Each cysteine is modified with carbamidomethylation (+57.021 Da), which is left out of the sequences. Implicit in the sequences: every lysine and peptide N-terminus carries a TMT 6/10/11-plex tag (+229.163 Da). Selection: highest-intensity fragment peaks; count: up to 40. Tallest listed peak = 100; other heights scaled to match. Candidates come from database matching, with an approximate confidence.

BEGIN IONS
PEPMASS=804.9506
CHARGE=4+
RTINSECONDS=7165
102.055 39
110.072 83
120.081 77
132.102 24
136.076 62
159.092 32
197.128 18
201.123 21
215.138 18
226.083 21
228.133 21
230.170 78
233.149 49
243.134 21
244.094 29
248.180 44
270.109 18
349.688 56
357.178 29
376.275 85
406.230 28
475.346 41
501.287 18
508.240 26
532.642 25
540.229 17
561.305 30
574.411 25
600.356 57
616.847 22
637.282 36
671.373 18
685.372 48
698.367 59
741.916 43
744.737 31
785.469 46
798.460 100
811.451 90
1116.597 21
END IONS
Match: TTEHIPPQVHLLPPPSEELALNELVTL, probability 90%
Mods: only the fixed ones
Calculated mass: 3215.7645 Da
Precursor error: +2.7 ppm
Bond coverage: 10 of 26
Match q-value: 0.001
Cleavage: one end was not made by the enzyme
Marked peaks: y1 (132.102), y2 (233.149), b3 (561.305), b4 (698.367), b4++ (349.688), b5 (811.451), b5++ (406.230), b9++ (616.847), b10++ (685.372), b11++ (741.916), b12++ (798.460), b12+++ (532.642), b18++ (1116.597), b18+++ (744.737), y2-H2O (215.138), int VT (201.123), int NE-H2O (226.083), int QV (228.133), int EL (243.134), int NE (244.094), int LNE (357.178), int PPPSE (508.240), int PPSEE (540.229), int PPPSEE (637.282), imm. E (102.055), imm. H (110.072), whole tag (230.170)

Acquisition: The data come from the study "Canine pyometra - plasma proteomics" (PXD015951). The sample derives from Canis lupus familiaris. Lithium-heparin plasma; BCA, reduction (DTT), alkylation (IAA), acetone precipitation, trypsin digestion; TMT sixplex labelling with pooled internal standard at 126; nanoLC C18 50 cm, 120 min gradient; Q Exactive Plus DDA Top8 positive mode, HCD. Recorded for this sample: material: blood plasma. Digestion: trypsin. Measured on Q Exactive Plus.